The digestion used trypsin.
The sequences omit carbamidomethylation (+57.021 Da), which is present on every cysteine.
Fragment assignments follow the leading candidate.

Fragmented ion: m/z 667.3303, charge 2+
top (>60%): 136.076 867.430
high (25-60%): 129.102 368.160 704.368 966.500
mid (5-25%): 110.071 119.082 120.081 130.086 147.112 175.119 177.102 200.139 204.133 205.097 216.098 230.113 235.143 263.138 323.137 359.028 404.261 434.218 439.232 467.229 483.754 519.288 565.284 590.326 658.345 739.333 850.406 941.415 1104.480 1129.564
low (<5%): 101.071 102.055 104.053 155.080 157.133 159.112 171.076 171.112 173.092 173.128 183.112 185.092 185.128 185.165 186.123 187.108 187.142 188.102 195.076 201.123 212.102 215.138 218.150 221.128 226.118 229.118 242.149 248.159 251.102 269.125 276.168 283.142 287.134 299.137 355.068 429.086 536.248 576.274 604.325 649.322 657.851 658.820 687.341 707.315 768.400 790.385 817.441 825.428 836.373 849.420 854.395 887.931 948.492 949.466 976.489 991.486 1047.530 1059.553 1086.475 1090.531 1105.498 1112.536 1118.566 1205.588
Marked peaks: 147.11: y1, 248.16: y2, 404.26: y3, 519.29: y4, 590.33: y5, 704.37: y6, 867.43: y7, 434.22: y7^2, 966.50: y8, 483.75: y8^2, 1129.56: y9, 565.28: y9^2, 205.10: b2, 368.16: b3, 467.23: b4, 129.10: y1-H2O, 130.09: y1-NH3, 687.34: y6-NH3, 849.42: y7-H2O, 850.41: y7-NH3, 948.49: y8-H2O, 949.47: y8-NH3, 1112.54: y9-NH3, 177.10: a2, 439.23: a4, 658.82: p-NH3^2, 235.14: int(YV-CO), 263.14: int(YV), 120.08: imm. F, 136.08: imm. Y
Interpretation: GFYVYNADRTK
Confidence: secure, 99%
Matched intensity: 67%
Cleavages seen: 9 of 10
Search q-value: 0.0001